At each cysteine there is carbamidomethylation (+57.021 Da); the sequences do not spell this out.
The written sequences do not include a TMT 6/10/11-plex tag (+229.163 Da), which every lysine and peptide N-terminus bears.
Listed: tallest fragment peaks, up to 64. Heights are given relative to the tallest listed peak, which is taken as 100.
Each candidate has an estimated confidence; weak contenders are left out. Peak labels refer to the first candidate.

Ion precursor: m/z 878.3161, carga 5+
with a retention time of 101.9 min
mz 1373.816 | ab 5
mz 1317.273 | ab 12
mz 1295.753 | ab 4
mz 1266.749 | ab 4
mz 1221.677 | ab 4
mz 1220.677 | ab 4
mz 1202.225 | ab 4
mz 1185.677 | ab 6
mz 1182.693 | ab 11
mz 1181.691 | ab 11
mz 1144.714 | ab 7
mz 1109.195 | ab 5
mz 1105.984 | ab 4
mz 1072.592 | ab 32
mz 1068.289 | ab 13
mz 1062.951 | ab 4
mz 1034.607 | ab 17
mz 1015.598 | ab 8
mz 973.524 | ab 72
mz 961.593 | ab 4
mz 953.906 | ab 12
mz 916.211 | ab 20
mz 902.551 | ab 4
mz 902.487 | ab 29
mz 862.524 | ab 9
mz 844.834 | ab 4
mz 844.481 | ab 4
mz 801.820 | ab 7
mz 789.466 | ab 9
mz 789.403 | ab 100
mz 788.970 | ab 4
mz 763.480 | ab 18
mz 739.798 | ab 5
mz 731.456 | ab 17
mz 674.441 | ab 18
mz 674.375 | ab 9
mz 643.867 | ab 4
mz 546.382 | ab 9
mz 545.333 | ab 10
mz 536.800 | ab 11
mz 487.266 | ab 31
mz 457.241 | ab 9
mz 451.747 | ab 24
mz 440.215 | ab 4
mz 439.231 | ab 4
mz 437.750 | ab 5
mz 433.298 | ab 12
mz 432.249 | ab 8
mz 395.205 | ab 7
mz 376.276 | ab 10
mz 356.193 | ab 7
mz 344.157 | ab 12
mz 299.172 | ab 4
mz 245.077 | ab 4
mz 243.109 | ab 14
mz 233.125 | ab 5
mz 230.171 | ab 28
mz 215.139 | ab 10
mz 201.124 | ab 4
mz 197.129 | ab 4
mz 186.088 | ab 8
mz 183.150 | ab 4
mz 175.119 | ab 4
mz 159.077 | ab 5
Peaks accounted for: 789.403 = b5; 973.524 = b7; 1072.592 = b8; 902.487 = b6; 230.171 = whole tag; 916.211 = y19^3; 674.441 = y4; 763.480 = y15^3; 731.456 = y9^2; 1034.607 = y23^3; 243.109 = internal GGQ; 1068.289 = y24^3; 433.298 = y2; 344.157 = internal TGGQ; 1317.273 = y18^2; 953.906 = y20^3; 376.276 = y1; 215.139 = internal LT; 545.333 = b3; 789.466 = y5; 674.375 = b4; 546.382 = y3; 1015.598 = y22^3; 432.249 = b2; 186.088 = internal GQ; 356.193 = internal GGQL; 1144.714 = y15^2; 801.820 = y16^3; 1185.677 = b9; 1109.195 = y14^2; 1373.816 = y19^2; 159.077 = internal TG; 739.798 = y14^3; 197.129 = internal LT-H2O; 1105.984 = y25^3; 788.970 = y10^2; 1202.225 = y16^2; 844.834 = y17^3; 245.077 = internal ED; 902.551 = y6; 299.172 = internal GQL; 1266.749 = y17^2
Top candidate: AMLEDIAVLTGGQLITEDAGLKLDTTKLDQLGK 0.99
Elemental formula: C183[13C]16H340N42[15N]4O60S; Backbone bonds with an ion: 25 of 32; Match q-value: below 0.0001; Residues the ladder does not order: A1-M2, G12-Q13, G20-L23, T25-K27

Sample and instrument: This sample is of Synechococcus elongatus PCC 7942 = FACHB-805 origin. Sample details: strain: PCC 7942; method: TMT labelling, nanoLC-MS/MS Q Exactive HF-X, HCD DDA; mixed conditions: uninduced, 2 h induced, 4 h induced degron system (3 replicates each). Digest: trypsin.